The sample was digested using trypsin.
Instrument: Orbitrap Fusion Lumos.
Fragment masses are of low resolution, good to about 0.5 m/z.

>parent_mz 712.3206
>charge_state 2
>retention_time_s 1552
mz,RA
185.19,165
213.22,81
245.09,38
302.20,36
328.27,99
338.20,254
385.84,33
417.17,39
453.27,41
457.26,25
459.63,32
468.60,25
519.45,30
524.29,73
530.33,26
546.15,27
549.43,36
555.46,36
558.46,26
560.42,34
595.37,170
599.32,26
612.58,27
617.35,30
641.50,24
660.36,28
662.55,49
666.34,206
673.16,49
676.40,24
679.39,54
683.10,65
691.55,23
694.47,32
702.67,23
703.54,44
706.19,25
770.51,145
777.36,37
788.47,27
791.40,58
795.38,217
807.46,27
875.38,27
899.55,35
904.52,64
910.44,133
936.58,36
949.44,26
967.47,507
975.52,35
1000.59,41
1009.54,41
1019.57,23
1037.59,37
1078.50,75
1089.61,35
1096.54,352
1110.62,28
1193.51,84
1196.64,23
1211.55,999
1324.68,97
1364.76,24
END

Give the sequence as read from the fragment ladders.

The precursor has m/z 712.3206 and charge 2+, which gives a neutral mass of 1422.627 Da.

y series, C-terminal end first, starting from the mass of water plus a proton (19.018):
y2 338.20: +319.18 = possibly R + Y (order not shown)
y3 453.27: +115.07 = D
y4 524.29: +71.02 = A
y5 595.37: +71.08 = A
y6 666.34: +70.97 = A
y7 795.38: +129.04 = E
y8 910.44: +115.06 = D
y9 967.47: +57.03 = G
y10 1096.54: +129.07 = E
y11 1211.55: +115.01 = D
y12 1324.68: +113.13 = L/I
Subtract the last y ion from the whole peptide (MH+): 98.95 = V

Beginning at a proton (1.007), read the b ions from the N-terminus:
b2 213.22: +212.21 = possibly D + P, or L/I + V (order not shown)
b3 328.27: +115.05 = D
b4 457.26: +128.99 = E

So far the sequence reads VLDEGDEAAAD[319.18], with masses in place of the unread parts. Mass does not tell L from I, so L stands for either.

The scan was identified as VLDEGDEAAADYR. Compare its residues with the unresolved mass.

319.18 Da is YR, whose residues add up to 319.164.
Whole peptide: calculated 1422.626 Da, measured 1422.627.

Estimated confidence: 0.99
Fragment annotation: 185.19 a2, 213.22 b2, 328.27 b3, 338.20 y2, 453.27 y3, 457.26 b4, 524.29 y4, 595.37 y5, 666.34 y6, 703.54 p-H2O²⁺, 777.36 y7-H2O, 795.38 y7, 910.44 y8, 949.44 y9-H2O, 967.47 y9, 1078.50 y10-H2O, 1096.54 y10, 1193.51 y11-H2O, 1211.55 y11, 1324.68 y12